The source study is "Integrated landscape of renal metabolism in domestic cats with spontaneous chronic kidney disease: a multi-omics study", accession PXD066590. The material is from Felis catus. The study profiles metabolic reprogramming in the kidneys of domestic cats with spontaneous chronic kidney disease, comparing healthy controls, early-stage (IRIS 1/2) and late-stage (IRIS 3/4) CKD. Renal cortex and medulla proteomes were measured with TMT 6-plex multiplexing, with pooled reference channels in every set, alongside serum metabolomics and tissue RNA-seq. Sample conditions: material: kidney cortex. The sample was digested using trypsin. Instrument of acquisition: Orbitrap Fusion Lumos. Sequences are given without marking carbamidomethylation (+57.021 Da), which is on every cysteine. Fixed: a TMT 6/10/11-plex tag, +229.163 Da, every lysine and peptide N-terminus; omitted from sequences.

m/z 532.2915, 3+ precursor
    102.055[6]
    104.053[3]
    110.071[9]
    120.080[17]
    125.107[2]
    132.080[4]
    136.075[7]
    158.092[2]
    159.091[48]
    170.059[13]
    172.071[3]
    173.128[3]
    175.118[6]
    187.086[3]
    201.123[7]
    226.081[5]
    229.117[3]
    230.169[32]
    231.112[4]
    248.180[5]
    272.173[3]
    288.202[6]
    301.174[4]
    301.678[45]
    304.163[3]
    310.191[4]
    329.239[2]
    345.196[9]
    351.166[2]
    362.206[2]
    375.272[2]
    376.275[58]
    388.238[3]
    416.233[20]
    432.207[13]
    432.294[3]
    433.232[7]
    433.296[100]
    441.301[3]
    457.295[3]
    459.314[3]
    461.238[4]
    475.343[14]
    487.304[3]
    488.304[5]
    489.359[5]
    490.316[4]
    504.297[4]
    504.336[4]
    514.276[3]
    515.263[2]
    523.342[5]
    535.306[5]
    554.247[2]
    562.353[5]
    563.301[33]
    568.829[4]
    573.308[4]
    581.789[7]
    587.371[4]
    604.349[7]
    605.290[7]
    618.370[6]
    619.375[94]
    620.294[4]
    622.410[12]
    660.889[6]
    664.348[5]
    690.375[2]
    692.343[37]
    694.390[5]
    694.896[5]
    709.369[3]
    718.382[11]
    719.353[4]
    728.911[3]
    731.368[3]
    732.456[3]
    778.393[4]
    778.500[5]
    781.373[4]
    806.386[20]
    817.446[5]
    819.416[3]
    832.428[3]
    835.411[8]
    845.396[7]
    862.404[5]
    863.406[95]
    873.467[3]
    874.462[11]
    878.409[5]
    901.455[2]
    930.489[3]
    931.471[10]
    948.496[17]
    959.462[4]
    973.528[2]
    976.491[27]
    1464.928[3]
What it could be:
* DAFENGLWGK	firm
PTMs: only the fixed ones | Chemical formula: C68[13C]8H113N15[15N]2O20 | Calculated mass: 1593.8557 Da | Precursor mass error: -1.9 ppm | Intensity explained: 67% | Bonds covered: 9 of 9 | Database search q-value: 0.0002 | Species: Felis catus | Observed mass: 1593.853 Da | Stretches of unproven order: none
Peak annotations: 102.06 (immonium E); 120.08 (immonium F); 159.09 (immonium W); 172.07 (internal NG); 230.17 (intact tag); 301.68 (y3-NH3^2+); 310.19 (y3^2+); 345.20 (b1); 376.28 (y1); 388.24 (a2); 416.23 (b2); 433.30 (y2); 535.31 (a3); 563.30 (b3); 619.38 (y3); 664.35 (a4); 692.34 (b4); 732.46 (y4); 778.39 (a5); 806.39 (b5); 835.41 (a6); 845.40 (b6-H2O); 863.41 (b6); 948.50 (a7); 959.46 (b7-NH3); 976.49 (b7)